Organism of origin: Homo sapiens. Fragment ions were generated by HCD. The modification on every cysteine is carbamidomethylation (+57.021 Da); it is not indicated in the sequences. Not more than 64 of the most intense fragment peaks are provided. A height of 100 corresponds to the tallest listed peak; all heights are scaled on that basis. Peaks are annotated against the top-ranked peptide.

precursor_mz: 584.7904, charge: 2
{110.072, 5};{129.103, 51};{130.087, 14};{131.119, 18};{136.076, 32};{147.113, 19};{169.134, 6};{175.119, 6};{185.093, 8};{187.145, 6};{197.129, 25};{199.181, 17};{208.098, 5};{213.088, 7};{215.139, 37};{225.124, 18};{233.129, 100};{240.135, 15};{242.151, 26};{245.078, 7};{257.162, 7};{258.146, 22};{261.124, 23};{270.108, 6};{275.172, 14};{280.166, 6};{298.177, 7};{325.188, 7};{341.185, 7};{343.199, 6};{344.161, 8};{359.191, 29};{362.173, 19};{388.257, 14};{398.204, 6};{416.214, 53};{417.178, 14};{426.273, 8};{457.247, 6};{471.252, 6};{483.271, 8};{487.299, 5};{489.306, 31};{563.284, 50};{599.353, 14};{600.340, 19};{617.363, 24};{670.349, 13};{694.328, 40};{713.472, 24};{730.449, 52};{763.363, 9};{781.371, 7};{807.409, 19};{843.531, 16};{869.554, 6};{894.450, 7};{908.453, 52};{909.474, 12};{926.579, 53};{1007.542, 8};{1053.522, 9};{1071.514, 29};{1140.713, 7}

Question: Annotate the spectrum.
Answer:
mz,ion
129.103,y1-H2O
130.087,y1-NH3
136.076,Y immonium
147.113,y1
185.093,PD-CO internal
187.145,TI-CO internal
197.129,TI-H2O internal
213.088,PD internal
215.139,TI internal
233.129,a2
261.124,b2
270.108,GPD internal
341.185,y3-H2O
344.161,b3-H2O
359.191,y3
362.173,b3
398.204,y4-H2O
416.214,y4
417.178,FGPD internal
457.247,b4-H2O
563.284,y5
694.328,y6
807.409,y7
908.453,y8
1053.522,y9-H2O
1071.514,y9

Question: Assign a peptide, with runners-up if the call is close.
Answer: PYTIMFGPDK (prob. 99%)

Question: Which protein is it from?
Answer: Calnexin (CANX, P27824), residues 184 to 193.